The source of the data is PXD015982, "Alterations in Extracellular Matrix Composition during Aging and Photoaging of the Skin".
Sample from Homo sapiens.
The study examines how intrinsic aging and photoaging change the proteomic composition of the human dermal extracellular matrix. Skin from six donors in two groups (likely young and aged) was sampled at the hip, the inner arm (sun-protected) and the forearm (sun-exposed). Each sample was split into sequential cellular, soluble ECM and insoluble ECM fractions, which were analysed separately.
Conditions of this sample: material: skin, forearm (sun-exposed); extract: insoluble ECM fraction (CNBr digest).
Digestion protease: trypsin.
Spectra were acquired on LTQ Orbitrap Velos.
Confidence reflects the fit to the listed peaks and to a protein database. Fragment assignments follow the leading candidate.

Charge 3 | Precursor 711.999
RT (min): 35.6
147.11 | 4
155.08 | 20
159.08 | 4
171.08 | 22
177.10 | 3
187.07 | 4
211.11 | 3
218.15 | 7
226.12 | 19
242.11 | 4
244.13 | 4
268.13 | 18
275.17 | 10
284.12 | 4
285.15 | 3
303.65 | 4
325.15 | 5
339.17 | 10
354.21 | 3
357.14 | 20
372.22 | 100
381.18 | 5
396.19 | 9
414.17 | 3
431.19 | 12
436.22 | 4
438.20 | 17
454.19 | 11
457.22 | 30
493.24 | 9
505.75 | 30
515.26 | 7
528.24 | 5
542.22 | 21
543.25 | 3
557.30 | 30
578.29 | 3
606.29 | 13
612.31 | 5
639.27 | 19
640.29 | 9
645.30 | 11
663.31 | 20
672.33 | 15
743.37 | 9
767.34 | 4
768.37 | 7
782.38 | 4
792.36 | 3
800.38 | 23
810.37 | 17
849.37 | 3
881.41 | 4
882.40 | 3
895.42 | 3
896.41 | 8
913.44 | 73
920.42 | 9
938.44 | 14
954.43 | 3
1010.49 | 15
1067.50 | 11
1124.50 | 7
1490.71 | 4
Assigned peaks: y1 +K (147.11), y2 +A (218.15), y3 +G (275.17), y4 +P (372.22), y6 +GQ (557.30), y7 +D (672.33), y8 +A (743.37), y9 +G (800.38), y10 +P[+15.9949] (913.44), y10^2 (457.22), y11 +P (1010.49), y11^2 (505.75), b2 +GE (187.07), b4 +P[+15.9949]G (357.14), b5 +P (454.19), b10 (849.37), b13 +FAG (1124.50), y4-H2O (354.21), y9-H2O (782.38), y10-H2O (895.42), y10-NH3 (896.41), y15-NH3^2 (663.31), a2 (159.08), parent^2 (1067.50), int GP (155.08), int P[+15.9949]G (171.08), int PP[+15.9949] (211.11), int QP (226.12), int P[+15.9949]GA (242.11), int P[+15.9949]GP (268.13), int GPP[+15.9949]G (325.15), int P[+15.9949]GPA (339.17), int P[+15.9949]GPP[+15.9949] (381.18), int P[+15.9949]GPAG (396.19), int PP[+15.9949]GPA (436.22), int P[+15.9949]GPP[+15.9949]G (438.20), int PP[+15.9949]GPAG (493.24), int P[+15.9949]GADGQ (542.22)
First choice: GEP[+15.9949]GPP[+15.9949]GPAGFAGPP[+15.9949]GADGQPGAK, 70%